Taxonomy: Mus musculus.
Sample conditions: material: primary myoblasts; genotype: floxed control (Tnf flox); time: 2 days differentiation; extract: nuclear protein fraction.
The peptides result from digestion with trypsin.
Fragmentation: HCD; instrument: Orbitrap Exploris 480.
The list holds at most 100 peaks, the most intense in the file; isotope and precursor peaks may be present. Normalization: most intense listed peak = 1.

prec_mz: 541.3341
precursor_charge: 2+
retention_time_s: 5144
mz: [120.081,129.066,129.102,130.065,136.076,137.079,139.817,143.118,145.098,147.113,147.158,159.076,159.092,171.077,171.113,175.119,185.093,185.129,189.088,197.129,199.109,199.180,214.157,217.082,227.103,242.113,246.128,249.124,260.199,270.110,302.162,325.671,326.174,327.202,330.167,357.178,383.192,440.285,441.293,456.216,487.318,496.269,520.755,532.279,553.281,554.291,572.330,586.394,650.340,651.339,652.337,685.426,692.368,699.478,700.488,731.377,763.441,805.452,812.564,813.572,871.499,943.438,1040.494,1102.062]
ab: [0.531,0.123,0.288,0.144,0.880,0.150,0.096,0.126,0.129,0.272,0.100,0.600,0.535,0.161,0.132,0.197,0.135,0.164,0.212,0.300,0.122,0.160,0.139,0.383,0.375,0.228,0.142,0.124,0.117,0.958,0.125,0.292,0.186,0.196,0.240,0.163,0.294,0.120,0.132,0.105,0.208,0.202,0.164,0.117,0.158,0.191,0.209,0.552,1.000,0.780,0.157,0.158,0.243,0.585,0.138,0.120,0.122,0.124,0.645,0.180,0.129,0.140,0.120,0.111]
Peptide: [+26.0157]-DQLIVNLLK, probability 85%
Calculated monoisotopic mass: 1080.6543 Da
Precursor error: -0.6 ppm
Share of listed intensity explained: 33%
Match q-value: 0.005
From protein: L-lactate dehydrogenase A chain (Ldha, P06151)
Position in protein: 6-14
Protein's organism: Mus musculus
Residues whose order the peaks leave open: D1-Q2, N6-L7
Peak labels:
- y_1-18, 129.102
- y_1, 147.113
- a_2, 242.113
- y_2, 260.199
- b_2, 270.110
- internal IVN, 327.202
- b_3, 383.192
- internal LIVN, 440.285
- y_4, 487.318
- b_4, 496.269
- y_5, 586.394
- b_6-17, 692.368
- y_6, 699.478
- y_6+i, 700.488
- b_7-17, 805.452
- y_7, 812.564
- y_7+i, 813.572